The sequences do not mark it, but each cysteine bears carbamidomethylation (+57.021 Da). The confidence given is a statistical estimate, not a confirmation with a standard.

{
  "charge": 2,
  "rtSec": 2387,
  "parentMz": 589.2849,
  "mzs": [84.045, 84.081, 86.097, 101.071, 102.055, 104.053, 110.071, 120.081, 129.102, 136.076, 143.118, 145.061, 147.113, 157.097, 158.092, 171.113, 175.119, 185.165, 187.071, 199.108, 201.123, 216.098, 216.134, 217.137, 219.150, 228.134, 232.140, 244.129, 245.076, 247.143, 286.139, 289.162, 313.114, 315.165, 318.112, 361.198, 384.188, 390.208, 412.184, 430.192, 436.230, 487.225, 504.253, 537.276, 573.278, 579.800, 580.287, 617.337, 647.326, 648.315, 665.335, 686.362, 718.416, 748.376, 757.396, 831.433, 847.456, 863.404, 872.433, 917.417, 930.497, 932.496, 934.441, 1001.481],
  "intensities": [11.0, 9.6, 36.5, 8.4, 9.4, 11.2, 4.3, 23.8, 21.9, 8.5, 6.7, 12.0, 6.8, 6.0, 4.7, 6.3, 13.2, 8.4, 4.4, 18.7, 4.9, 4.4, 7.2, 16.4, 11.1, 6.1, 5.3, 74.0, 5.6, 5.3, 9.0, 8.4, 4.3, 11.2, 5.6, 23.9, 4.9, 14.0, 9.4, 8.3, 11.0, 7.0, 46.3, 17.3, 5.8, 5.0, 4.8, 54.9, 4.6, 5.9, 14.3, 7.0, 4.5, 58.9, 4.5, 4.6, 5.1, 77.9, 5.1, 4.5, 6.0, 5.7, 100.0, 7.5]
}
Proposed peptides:
1. SGVADMLNTGGR (99%)
Mods: none | Molecular formula: C46H80N16O18S | Error: -0.4 ppm | Share of listed intensity explained: 68% | Measured neutral mass: 1176.555 Da | Order taken from the database: S1-G2
Fragment annotation:
m/z 934.441: y9
m/z 863.404: y8
m/z 244.129: b3
m/z 748.376: y7
m/z 617.337: y6
m/z 504.253: y5
m/z 86.097: immonium L/I
m/z 129.102: internal GV-CO
m/z 390.208: y4
m/z 175.119: y1
m/z 145.061: b2
m/z 104.053: immonium M
m/z 315.165: b4
m/z 412.184: b5-H2O
m/z 286.139: internal VAD
m/z 289.162: y3
m/z 430.192: b5
m/z 216.134: a3
m/z 487.225: y5-NH3
m/z 143.118: internal VA-CO
m/z 171.113: internal VA
m/z 228.134: internal LN
m/z 157.097: internal GV
m/z 318.112: internal ADM
m/z 232.140: y2
m/z 158.092: y1-NH3
m/z 917.417: y9-NH3
m/z 187.071: internal AD
m/z 216.098: internal NT

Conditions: The digest was prepared with trypsin. Measured on Q Exactive HF.